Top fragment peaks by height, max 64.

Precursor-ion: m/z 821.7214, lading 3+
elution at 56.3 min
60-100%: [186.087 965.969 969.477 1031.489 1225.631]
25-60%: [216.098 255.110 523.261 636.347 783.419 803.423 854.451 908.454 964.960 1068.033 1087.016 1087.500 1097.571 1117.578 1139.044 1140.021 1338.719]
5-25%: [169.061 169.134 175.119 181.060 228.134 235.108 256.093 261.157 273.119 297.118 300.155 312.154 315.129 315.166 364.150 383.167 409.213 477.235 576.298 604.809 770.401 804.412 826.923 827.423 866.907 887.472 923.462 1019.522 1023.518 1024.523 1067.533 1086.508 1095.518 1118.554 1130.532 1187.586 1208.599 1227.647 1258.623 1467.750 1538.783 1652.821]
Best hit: NASQM(+15.99)DFNAEIQKDAFLNYAR at M+1 (0.90)
Modified residues: oxidation on M5; Elemental formula: C106H160N30O36S; Calculated mass: 2461.1332 Da; Explained intensity: 63%; Order not fixed by the main ion series: N1-A2, M5-F7, N18-A20
Marked peaks:
  169.061 b2-NH3
  175.119 y1
  186.087 b2
  216.098 internal SQ
  228.134 internal LN
  235.108 internal YA
  255.110 b3-H2O
  256.093 b3-NH3
  261.157 internal FL
  273.119 b3
  297.118 internal NAE-H2O
  315.129 internal NAE
  315.166 internal KDA
  383.167 b4-H2O
  523.261 y4
  604.809 y10-NH3(2+)
  636.347 y5
  783.419 y6
  826.923 y14(2+)
  827.423 y14(2+) 13C
  854.451 y7
  969.477 y8
  1031.489 y17(2+)
  1086.508 y18-H2O(2+)
  1087.016 y18-NH3(2+)
  1095.518 y18(2+)
  1097.571 y9
  1130.532 y19-NH3(2+)
  1139.044 y19(2+)
  1208.599 y10-NH3
  1225.631 y10
  1338.719 y11
  1467.750 y12
  1538.783 y13
  1652.821 y14

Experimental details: Material from Maribacter sp. MAR_2009_72 was analysed. The sample: strain: MAR_2009_72 (DSM 29384); material: cells; medium: HaHa_100V with 0.3 g/L casamino acids; treatment: galactose; dose: 2 g/L; time: harvest at OD600 0.25. Proteolysis: trypsin. MS/MS on Q Exactive HF, fragmentation by HCD.